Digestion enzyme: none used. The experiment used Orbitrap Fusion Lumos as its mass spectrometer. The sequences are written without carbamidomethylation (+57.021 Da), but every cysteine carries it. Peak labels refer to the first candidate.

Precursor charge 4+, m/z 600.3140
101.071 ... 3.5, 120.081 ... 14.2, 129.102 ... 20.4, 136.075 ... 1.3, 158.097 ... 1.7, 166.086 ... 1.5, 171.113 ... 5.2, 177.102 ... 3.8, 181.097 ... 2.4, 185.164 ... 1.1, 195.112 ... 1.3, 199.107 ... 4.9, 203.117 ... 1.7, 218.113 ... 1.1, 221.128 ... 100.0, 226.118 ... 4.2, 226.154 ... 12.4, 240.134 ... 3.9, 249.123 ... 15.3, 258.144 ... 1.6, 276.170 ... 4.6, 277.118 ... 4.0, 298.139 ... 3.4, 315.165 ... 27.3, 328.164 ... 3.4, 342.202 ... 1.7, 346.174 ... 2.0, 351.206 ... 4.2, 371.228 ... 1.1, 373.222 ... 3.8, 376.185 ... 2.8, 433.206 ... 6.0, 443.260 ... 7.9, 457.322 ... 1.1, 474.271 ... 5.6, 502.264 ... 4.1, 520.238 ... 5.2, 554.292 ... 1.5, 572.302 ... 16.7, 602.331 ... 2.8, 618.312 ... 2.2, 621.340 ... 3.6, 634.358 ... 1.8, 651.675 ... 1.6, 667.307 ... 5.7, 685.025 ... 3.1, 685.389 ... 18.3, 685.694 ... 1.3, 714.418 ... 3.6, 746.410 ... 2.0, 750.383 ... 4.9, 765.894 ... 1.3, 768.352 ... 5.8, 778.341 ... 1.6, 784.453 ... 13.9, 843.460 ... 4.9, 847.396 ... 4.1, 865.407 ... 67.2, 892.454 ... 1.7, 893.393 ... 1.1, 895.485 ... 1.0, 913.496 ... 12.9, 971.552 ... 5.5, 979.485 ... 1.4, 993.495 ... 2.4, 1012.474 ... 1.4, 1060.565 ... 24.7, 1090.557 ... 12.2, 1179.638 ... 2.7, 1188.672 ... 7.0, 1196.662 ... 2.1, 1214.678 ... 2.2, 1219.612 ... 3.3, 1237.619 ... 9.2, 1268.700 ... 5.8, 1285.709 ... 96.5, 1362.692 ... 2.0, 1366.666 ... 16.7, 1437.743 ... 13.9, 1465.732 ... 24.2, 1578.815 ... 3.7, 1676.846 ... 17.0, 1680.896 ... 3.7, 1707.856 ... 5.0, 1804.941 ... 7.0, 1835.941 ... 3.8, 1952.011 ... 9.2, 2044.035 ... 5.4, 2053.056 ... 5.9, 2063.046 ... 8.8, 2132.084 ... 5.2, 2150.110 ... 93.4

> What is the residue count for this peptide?
It has 20 residues.

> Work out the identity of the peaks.
221.128 is a2, 1285.709 is y11, 2150.110 is y18, 315.165 is y3, 1060.565 is y9, 685.389 is y6, 1676.846 is y14, 572.302 is y5, 249.123 is b2, 120.081 is Imm-F, 784.453 is y7, 913.496 is y8, 226.154 is internal PK, 1952.011 is y16, 443.260 is y4, 1804.941 is y15, 2053.056 is y17, 474.271 is internal PTFK, 2132.084 is y18-H2O, 520.238 is internal KFED, 171.113 is internal PT-CO, 199.107 is internal PT, 750.383 is internal PTFKFE, 276.170 is internal FK, 226.118 is internal PQ, 502.264 is internal PKFE, 277.118 is internal FE, 240.134 is internal EK-H2O, 373.222 is internal PKF, 714.418 is internal PKFEVI, 621.340 is internal PTFKF, 101.071 is Imm-Q, 298.139 is y3-NH3, 328.164 is b3-H2O, 685.025 is y17+++, 376.185 is internal FEV, 181.097 is internal PT-H2O, 346.174 is b3, 634.358 is y11-H2O++, 342.202 is internal EVI, 258.144 is internal EK, 554.292 is y5-H2O, 218.113 is y2, 371.228 is internal IEK, 895.485 is y8-H2O

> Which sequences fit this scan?
TFPTFKFEDPKFEVIEKPQA
Match confidence: 0.99

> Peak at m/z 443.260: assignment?
The signal at m/z 443.260 corresponds to y4, namely the last 4 residues (KPQA), charge 1+.

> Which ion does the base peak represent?
At m/z 221.128: a2, corresponding to the first 2 residues (TF), charge 1+, minus CO.